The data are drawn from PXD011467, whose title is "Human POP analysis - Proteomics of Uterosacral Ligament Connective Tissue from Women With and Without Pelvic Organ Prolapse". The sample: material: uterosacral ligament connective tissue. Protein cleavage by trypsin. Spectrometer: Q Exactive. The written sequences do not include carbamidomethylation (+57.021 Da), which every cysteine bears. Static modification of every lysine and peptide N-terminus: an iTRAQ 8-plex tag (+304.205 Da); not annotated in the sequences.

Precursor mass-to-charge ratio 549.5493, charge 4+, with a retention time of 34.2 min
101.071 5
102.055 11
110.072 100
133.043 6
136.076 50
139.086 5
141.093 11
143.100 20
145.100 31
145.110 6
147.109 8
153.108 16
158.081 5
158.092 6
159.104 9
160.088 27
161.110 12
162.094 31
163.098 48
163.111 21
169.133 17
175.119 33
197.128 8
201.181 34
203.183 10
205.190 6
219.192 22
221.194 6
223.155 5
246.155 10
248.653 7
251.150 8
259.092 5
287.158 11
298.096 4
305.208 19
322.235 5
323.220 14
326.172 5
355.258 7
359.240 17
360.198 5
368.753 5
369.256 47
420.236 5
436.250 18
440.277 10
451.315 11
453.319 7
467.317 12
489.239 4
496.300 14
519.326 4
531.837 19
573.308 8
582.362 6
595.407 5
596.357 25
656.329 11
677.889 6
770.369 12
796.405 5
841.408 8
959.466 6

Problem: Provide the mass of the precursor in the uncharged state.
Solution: The expression (m/z − 1.00728) × 4 evaluates to 2194.168 Da.

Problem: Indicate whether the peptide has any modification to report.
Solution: The answer is no.

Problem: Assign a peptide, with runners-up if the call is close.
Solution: KPVEEYANCHLAR
Confidence in the match: 0.99

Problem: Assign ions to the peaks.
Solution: 102.055 E immonium | 110.072 H immonium | 133.043 C(cam) immonium | 136.076 Y immonium | 158.092 y1-NH3 | 169.133 int PV-CO | 175.119 y1 | 197.128 int PV | 223.155 int HL-CO | 246.155 y2 | 248.653 y4^2 | 251.150 int HL | 259.092 int EE | 298.096 int CH | 326.172 int PVE | 359.240 y3 | 369.256 b1^2 | 467.317 b3^2 | 496.300 y4 | 531.837 b4^2 | 596.357 b5^2 | 656.329 y5 | 677.889 b6^2 | 770.369 y6 | 841.408 y7

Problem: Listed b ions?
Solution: b1, b3, b4, b5 and b6.

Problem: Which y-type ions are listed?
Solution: y1, y2, y3, y4, y5, y6 and y7.

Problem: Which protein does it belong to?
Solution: Serotransferrin (TF, P02787), residues 588 to 600.